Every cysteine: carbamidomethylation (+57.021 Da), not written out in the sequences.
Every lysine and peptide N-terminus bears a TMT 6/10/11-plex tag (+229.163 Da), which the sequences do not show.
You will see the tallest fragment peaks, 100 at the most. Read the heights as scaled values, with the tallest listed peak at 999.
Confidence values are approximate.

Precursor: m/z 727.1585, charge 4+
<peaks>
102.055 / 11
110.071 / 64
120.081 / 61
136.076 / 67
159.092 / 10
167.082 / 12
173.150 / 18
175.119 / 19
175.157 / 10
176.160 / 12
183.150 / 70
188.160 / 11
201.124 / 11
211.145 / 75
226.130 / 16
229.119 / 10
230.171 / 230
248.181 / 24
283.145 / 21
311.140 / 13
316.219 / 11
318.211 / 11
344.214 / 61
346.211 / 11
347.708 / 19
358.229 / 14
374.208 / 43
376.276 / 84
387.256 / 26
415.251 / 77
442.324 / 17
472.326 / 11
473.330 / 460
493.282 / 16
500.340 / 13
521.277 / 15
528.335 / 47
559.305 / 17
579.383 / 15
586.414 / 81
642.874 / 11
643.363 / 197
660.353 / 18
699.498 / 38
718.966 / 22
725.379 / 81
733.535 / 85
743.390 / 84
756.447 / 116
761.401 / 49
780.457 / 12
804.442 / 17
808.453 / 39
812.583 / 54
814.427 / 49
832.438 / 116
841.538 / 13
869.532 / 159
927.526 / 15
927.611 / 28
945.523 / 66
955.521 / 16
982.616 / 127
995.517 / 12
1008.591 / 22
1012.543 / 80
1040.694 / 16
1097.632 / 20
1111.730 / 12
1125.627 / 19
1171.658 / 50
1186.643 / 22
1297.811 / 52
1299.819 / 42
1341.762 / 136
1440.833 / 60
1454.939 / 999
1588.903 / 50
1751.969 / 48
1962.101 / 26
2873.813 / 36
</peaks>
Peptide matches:
1) QSGGTTALPLYFVGLYCDKK | confident
Matched intensity: 26%; Protein match: Large ribosomal subunit protein mL44 (MRPL44, Q9H9J2); Location: 260-279; Organism: Homo sapiens; Measured neutral mass: 2904.605 Da; Residues the ladder does not order: S2-G4, P9-F12, C17-D18
Fragment assignments: 376.276 [y1], 733.535 [y2], 1008.591 [y4], 1171.658 [y5], 642.874 [y6(2+)], 1341.762 [y7], 1440.833 [y8], 358.229 [b1], 559.305 [b4], 660.353 [b5], 761.401 [b6], 832.438 [b7], 945.523 [b8], 743.390 [b6-H2O], 814.427 [b7-H2O], 804.442 [a7], 374.208 [int. PLY], 521.277 [int. PLYF], 120.081 [F immonium], 136.076 [Y immonium], 230.171 [intact tag]

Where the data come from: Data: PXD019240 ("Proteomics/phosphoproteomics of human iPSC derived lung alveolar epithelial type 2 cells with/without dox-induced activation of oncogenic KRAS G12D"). Species of origin: Homo sapiens. Experimental condition: strain: iPSC line with NKX2-1 GFP and SFTPC tdTomato reporters; material: iPSC-derived alveolar epithelial type 2 cells; genotype: doxycycline-inducible KRAS G12D in AAVS1; extract: whole proteome; tmt mix: doxycycline vs vehicle. Proteins were subjected to digestion with trypsin. The experiment used Q Exactive HF-X as its mass spectrometer. Fragment m/z values are singly charged equivalents where a charge could be assigned, and as recorded otherwise.